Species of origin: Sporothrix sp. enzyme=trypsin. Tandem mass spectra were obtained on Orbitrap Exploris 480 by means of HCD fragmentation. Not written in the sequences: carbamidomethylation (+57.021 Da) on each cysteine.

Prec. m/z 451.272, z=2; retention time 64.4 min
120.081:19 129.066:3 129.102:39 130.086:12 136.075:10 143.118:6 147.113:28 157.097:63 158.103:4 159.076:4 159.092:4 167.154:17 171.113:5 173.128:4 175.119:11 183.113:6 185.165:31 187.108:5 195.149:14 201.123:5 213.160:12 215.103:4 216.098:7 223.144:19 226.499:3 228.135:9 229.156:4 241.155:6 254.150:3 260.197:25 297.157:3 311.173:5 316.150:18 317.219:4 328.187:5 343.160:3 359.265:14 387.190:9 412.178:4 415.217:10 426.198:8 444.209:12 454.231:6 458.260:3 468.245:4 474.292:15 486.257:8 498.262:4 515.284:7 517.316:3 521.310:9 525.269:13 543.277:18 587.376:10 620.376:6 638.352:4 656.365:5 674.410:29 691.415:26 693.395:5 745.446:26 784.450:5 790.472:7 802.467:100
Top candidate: VGASLDVIK (0.99)
Modified residues: none
Share of listed intensity explained: 69%
Cleavages seen: 8 of 8
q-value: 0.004
Observed mass: 900.529 Da
What each peak is: 129.07 (int(GA)), 129.10 (a2), 130.09 (y1-NH3), 147.11 (y1), 157.10 (b2), 158.10 (b2 iso1), 159.08 (int(AS)), 173.13 (int(SL-CO)), 183.11 (int(SL-H2O)), 185.17 (int(VI-CO)), 187.11 (int(DV-CO)), 201.12 (int(SL)), 213.16 (int(VI)), 215.10 (int(DV)), 216.10 (int(GAS)), 228.14 (b3), 260.20 (y2), 297.16 (b4-H2O), 316.15 (int(SLD)), 328.19 (int(LDV)), 359.27 (y3), 387.19 (int(ASLD)), 415.22 (int(SLDV)), 474.29 (y4), 515.28 (a6), 525.27 (b6-H2O), 543.28 (b6), 587.38 (y5), 674.41 (y6), 745.45 (y7), 784.45 (y8-H2O), 802.47 (y8)